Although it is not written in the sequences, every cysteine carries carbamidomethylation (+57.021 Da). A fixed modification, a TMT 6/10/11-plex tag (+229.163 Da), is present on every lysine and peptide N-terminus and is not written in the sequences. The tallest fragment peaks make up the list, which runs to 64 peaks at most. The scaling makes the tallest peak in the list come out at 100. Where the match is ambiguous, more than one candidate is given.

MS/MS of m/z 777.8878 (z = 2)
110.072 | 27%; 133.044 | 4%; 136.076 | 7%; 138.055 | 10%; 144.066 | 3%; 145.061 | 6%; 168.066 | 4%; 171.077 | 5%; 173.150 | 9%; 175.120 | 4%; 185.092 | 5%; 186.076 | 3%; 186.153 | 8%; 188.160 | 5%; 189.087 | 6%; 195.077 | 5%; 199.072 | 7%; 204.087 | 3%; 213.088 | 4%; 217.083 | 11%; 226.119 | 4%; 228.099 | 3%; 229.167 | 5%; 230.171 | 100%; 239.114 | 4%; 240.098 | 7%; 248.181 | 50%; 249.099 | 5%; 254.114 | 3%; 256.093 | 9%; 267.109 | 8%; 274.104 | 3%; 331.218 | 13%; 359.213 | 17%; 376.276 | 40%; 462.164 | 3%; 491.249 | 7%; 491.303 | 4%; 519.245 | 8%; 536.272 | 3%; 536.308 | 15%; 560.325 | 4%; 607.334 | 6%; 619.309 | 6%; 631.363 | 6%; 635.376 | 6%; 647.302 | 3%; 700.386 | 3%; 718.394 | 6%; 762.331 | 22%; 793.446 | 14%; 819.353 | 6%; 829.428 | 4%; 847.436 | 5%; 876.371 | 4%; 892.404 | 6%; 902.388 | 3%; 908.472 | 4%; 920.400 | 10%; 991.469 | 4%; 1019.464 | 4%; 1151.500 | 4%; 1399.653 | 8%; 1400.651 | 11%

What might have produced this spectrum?
Q[Deamidated]CQN[Deamidated]GTVCK
Estimated probability: 0.99
Other contenders: n/a

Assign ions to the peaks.
230.171 = tag ion; 376.276 = y1; 762.331 = b4; 359.213 = b1; 536.308 = y2; 793.446 = y5; 331.218 = a1; 920.400 = b6; 256.093 = int. N[Deamidated]GT-H2O; 519.245 = b2; 491.249 = a2; 635.376 = y3; 892.404 = a6; 619.309 = a3; 819.353 = b5; 908.472 = y6; 1019.464 = b7; 991.469 = a7; 133.044 = immonium C(cam); 647.302 = b3; 274.104 = int. N[Deamidated]GT; 902.388 = b6-H2O

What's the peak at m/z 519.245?
m/z 519.245 is labelled b2, which refers to the first 2 residues (QC), charge 1+.

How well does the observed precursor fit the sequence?
Theoretical m/z 777.8865; mass error +1.7 ppm.